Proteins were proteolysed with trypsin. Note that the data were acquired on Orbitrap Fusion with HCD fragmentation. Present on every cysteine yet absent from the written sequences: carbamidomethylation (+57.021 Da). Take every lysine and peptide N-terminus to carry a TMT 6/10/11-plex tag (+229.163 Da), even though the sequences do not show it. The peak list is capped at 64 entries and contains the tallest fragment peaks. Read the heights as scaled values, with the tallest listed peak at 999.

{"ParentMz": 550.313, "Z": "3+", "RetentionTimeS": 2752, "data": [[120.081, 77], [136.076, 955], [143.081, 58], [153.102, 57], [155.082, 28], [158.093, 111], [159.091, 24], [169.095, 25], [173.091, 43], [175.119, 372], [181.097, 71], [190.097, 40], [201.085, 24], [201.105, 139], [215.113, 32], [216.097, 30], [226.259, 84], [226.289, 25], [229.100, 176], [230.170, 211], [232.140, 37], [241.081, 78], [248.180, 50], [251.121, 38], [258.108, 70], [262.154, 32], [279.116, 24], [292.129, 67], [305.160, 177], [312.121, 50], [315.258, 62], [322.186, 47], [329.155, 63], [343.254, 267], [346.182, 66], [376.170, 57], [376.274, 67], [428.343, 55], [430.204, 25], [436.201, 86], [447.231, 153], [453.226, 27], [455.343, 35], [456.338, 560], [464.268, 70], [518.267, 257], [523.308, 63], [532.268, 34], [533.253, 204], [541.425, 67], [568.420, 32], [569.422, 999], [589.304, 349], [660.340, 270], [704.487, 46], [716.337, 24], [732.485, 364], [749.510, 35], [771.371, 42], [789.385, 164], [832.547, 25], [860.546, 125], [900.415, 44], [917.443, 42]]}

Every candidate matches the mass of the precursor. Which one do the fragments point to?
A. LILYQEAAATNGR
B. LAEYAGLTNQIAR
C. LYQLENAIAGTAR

Answer A: LILYQEAAATNGR. Compare the matched b and y ions: 14 for A, 2 for B and 2 for C.

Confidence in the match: 99%
Peak assignments:
m/z 136.076: imm Y
m/z 143.081: int(AA)
m/z 155.082: int(AT-H2O)
m/z 158.093: y(1)-NH3
m/z 173.091: int(AT)
m/z 175.119: y(1)
m/z 201.085: int(EA)
m/z 215.113: y(2)-NH3
m/z 216.097: int(TN)
m/z 230.170: tag ion
m/z 232.140: y(2)
m/z 251.121: y(5)-NH3^2
m/z 258.108: int(QE)
m/z 292.129: int(YQ)
m/z 315.258: a(1)
m/z 329.155: y(3)-NH3
m/z 343.254: b(1)
m/z 346.182: y(3)
m/z 428.343: a(2)
m/z 430.204: y(4)-NH3
m/z 447.231: y(4)
m/z 456.338: b(2)
m/z 518.267: y(5)
m/z 541.425: a(3)
m/z 569.422: b(3)
m/z 589.304: y(6)
m/z 660.340: y(7)
m/z 704.487: a(4)
m/z 732.485: b(4)
m/z 771.371: y(8)-H2O
m/z 789.385: y(8)
m/z 832.547: a(5)
m/z 860.546: b(5)
m/z 900.415: y(9)-NH3
m/z 917.443: y(9)